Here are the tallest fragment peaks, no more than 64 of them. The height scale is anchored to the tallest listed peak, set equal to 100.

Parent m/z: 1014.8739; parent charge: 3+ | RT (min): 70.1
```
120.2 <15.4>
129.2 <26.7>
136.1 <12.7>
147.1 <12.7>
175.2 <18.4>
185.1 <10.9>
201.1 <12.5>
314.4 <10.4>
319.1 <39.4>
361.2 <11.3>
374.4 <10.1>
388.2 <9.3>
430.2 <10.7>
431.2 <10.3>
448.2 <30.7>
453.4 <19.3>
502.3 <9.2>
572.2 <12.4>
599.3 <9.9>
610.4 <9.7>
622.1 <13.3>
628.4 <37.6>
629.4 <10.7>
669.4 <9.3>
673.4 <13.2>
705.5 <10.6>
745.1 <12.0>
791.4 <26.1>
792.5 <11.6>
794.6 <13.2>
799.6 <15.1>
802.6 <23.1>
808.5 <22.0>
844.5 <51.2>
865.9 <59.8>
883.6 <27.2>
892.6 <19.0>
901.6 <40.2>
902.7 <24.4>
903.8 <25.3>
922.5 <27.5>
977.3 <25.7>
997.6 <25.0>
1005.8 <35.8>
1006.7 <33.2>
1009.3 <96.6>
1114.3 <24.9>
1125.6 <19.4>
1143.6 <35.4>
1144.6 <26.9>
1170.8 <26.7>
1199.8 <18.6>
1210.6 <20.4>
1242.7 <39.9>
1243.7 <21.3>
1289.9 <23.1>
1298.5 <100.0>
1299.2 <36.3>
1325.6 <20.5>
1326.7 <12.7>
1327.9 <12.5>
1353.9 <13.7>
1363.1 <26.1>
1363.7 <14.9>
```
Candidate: NGFEPASLKEEVGEEAIVELVENGKKVK
Probability: 0.99
Mods: none
Calculated monoisotopic mass: 3041.5921 Da
Precursor error: +2.6 ppm
Explained intensity: 51%
Order not fixed by the main ion series: N1-F3, P5-S7, K9-A16, E19-L20, N23-G24, K26-V27
What each peak is: 1298.5 (y24++); 865.9 (y24+++); 844.5 (b16++); 901.6 (y8); 1242.7 (y11); 319.1 (b3); 1143.6 (y10); 448.2 (b4); 883.6 (y8-H2O); 1144.6 (y10 isotope); 129.2 (y1-H2O); 1170.8 (y21++); 1363.1 (y25++); 997.6 (y9-NH3); 1114.3 (y20++); 902.7 (y8 isotope); 802.6 (y7); 1243.7 (y11 isotope); 1125.6 (y10-H2O); 120.2 (immonium F); 622.1 (y11++); 673.4 (y6); 147.1 (y1); 430.2 (b4-H2O); 374.4 (y3); 599.3 (b6-NH3); 502.3 (y4)

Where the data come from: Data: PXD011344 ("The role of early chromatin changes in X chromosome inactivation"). The origin of the sample is Mus musculus. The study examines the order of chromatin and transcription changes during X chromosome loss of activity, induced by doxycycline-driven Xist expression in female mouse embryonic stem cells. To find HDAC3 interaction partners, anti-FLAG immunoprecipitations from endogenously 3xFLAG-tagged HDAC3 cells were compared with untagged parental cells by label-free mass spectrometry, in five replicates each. Cleavage enzyme: trypsin. Recorded with HCD fragmentation (instrument: Orbitrap Fusion). Expect fragment mass errors of up to 0.5 m/z.